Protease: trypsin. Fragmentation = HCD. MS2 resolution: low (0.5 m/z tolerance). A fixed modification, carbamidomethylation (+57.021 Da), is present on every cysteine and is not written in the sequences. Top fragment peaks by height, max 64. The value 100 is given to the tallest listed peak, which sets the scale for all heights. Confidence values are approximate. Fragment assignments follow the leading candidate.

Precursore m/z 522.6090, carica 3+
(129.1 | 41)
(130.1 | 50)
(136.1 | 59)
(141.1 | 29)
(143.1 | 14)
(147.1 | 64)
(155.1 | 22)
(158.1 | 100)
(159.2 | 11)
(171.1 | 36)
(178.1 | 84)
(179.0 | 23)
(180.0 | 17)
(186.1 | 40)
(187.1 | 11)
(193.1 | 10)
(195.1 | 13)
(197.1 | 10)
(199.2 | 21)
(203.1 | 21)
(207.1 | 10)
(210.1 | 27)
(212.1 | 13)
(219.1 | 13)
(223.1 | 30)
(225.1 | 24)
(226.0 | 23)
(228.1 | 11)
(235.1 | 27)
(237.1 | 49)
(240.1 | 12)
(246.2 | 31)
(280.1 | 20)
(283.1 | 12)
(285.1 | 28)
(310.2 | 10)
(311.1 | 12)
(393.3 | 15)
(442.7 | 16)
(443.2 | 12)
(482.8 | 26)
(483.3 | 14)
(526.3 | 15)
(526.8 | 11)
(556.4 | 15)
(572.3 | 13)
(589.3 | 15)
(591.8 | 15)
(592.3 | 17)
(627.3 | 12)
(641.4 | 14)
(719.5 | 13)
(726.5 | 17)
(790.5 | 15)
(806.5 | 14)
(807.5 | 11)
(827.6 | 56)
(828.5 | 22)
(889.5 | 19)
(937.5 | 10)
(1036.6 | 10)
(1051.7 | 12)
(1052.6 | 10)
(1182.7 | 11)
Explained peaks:
a2 158.1
y1 147.1
immonium Y 136.1
y7 827.6
y1-NH3 130.1
y1-H2O 129.1
b2 186.1
y2 246.2
b3 285.1
y8++ 482.8
y7 M+1 828.5
y13++ 726.5
y3 393.3
y9++ 526.3
y4 556.4
y10++ 591.8
y11++ 641.4
y9 1051.7
y10 1182.7
y9 M+1 1052.6
y3++ 197.1
Suggested sequence: NAVVMSHGTLYFVK [0.99]
Molecular formula: C72H112N18O19S | Error: -1.3 ppm | Explained intensity: 45% | Cleavages seen: 11 of 13 | Precursor neutral mass: 1564.805 Da | Specificity: one end was not made by the enzyme | Residues the ladder does not order: G8-L10